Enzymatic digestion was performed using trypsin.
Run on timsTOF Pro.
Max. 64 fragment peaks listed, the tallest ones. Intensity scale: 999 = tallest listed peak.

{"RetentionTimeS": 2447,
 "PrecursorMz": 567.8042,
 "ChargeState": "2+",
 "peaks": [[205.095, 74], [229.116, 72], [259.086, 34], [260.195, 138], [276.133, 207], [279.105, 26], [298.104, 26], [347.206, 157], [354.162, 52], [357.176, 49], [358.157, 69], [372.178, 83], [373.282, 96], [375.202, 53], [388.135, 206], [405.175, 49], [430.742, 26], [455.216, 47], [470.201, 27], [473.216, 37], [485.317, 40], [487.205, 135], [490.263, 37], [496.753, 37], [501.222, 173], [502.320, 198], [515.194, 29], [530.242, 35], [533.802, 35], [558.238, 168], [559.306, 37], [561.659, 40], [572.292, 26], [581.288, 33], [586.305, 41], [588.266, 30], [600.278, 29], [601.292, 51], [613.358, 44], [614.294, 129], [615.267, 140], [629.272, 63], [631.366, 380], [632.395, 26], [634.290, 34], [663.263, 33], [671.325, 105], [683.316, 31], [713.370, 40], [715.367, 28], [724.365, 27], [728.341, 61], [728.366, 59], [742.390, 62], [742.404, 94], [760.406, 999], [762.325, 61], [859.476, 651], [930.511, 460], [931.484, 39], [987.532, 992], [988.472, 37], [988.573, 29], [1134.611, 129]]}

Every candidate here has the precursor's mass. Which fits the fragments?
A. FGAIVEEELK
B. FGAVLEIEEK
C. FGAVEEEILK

C fits best. b and y ions matched: 6 for A, 7 for B and 12 for C.

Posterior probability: 99%
Assigned peaks:
260.20 y(2)
373.28 y(3)
502.32 y(4)
631.37 y(5)
760.41 y(6)
859.48 y(7)
930.51 y(8)
987.53 y(9)
205.10 b(2)
276.13 b(3)
375.20 b(4)
762.33 b(7)
613.36 y(5)-H2O
742.40 y(6)-H2O
615.27 b(6)-H2O
347.21 a(4)
229.12 internal VE
354.16 internal EEI-H2O
357.18 internal GAVE
358.16 internal VEE
372.18 internal EEI
388.14 internal EEE
487.21 internal VEEE